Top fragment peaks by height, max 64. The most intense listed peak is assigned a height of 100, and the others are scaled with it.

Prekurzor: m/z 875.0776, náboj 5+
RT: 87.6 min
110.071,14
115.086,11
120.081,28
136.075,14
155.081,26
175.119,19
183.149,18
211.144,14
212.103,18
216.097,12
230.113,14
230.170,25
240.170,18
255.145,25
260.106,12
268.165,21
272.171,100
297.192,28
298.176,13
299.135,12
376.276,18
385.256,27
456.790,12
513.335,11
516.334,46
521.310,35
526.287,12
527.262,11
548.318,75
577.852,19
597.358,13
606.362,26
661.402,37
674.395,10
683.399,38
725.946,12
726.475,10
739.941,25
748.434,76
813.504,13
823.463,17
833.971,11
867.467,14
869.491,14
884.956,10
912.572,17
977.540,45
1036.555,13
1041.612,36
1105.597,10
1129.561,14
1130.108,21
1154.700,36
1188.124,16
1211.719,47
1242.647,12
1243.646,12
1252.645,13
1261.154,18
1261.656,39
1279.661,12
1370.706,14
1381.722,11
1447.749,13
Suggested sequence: TGK[TMT6plex]PLSVELGPGIMGAIFDGIQRPLSDISSQTQSIYIPR (prob. 0.99)
Formula: C192[13C]4H321N50[15N]O59S
Theoretical neutral mass: 4370.3511 Da
Backbone bonds with an ion: 23 of 38
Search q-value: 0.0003
Species: Mus musculus
Order not shown by the fragments: T1-K3, P4-L5, P11-G12, F18-D19, G20-I28, T32-Q33
Peak annotations: [(175.119, "y1"), (272.171, "y2"), (385.256, "y3"), (548.318, "y4"), (661.402, "y5"), (748.434, "y6"), (977.540, "y8"), (1105.597, "y9"), (1279.661, "y11"), (1130.108, "y20^2"), (1261.154, "y22^2"), (1381.722, "y25^2"), (516.334, "b3"), (726.475, "b5"), (813.504, "b6"), (912.572, "b7"), (456.790, "b7^2"), (1041.612, "b8"), (521.310, "b8^2"), (1154.700, "b9"), (577.852, "b9^2"), (1211.719, "b10"), (606.362, "b10^2"), (683.399, "b12^2"), (739.941, "b13^2"), (833.971, "b15^2"), (869.491, "b16^2"), (255.145, "y2-NH3"), (1261.656, "y11-H2O"), (1252.645, "y22-NH3^2"), (597.358, "b10-H2O^2"), (674.395, "b12-H2O^2"), (155.081, "int. GP"), (183.149, "int. PL-CO"), (211.144, "int. PL"), (212.103, "int. GPG"), (216.097, "int. SQ"), (230.113, "int. QT"), (260.106, "int. MGA"), (268.165, "int. LGP"), (298.176, "int. PLS"), (526.287, "int. PLSVE"), (527.262, "int. PGIMGA"), (120.081, "imm. F"), (136.075, "imm. Y"), (230.170, "cleaved tag")]

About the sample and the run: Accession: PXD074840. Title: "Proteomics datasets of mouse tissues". Sample species: Mus musculus. Sample conditions: strain: C57BL/6N; sex: male and female mixed in TMT set. The digesting enzyme was trypsin. The instrument was Orbitrap Exploris 240, and the fragmentation method was HCD.